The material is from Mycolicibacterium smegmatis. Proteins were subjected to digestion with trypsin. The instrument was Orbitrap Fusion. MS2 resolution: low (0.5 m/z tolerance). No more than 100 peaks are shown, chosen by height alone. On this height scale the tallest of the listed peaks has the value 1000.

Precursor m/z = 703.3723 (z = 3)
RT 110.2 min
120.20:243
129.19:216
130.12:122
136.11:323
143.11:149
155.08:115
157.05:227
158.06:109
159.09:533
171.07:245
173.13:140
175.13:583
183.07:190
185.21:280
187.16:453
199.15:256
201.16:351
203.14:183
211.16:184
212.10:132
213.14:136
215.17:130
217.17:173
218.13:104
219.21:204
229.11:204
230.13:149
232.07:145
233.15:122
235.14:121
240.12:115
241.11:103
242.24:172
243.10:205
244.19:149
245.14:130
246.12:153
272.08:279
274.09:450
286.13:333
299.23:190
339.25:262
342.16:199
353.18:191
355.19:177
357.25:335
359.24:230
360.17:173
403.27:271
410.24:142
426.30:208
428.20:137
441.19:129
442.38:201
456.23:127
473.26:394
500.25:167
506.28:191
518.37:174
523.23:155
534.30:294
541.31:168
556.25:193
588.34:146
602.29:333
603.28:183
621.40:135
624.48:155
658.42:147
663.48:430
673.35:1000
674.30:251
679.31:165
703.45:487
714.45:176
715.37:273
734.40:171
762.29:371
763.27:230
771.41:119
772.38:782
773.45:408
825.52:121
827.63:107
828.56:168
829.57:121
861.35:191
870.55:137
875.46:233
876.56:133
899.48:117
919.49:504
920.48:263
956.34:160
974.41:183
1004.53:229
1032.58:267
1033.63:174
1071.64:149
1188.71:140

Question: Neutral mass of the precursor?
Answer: 2107.095 Da; that is (m/z − 1.00728) times 3.

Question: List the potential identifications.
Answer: SVVALAYSEGVLFVAENPSR
Match confidence: confident
Could also be: none

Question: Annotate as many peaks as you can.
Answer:
ion	m/z
immonium F	120.20
immonium Y	136.11
a2	159.09
y1	175.13
b2	187.16
b3	286.13
b4-H2O	339.25
y3-NH3	342.16
b4	357.25
y3	359.24
y4-NH3	456.23
y4	473.26
b6	541.31
y5	602.29
y6	673.35
y6 M+1	674.30
y7	772.38
y7 M+1	773.45
b17++	875.46
y8	919.49
y9	1032.58
y9 M+1	1033.63
y11	1188.71

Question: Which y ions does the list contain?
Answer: y1, y3, y4, y5, y6, y7, y8, y9 and y11.

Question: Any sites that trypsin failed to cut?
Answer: No missed cleavages.

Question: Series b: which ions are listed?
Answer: b2, b3, b4, b6 and b17.